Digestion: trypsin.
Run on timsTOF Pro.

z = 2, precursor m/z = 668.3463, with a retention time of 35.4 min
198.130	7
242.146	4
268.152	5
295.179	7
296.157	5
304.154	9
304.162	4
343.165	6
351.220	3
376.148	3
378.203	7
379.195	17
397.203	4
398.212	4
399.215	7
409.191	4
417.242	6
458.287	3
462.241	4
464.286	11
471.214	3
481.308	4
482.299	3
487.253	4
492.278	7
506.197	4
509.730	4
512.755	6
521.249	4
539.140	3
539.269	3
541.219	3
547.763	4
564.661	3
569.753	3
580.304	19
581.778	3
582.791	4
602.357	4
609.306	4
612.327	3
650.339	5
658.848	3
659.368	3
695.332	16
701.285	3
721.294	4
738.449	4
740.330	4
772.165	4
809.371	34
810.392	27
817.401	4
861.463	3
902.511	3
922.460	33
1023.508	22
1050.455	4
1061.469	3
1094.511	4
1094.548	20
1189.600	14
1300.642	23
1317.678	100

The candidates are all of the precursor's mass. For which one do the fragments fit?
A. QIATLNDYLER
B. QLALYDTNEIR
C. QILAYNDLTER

A. Counting the matched b and y ions gives 9 for A, 4 for B and 3 for C.

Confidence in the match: firm, 99%
Peak assignments:
809.37: y6
922.46: y7
1023.51: y8
1094.55: y9
580.30: y4
695.33: y5
1189.60: y10-18
295.18: b3-18
417.24: y3
296.16: b3-17
242.15: b2
304.16: y2
397.20: b4-17
539.27: y9-17^2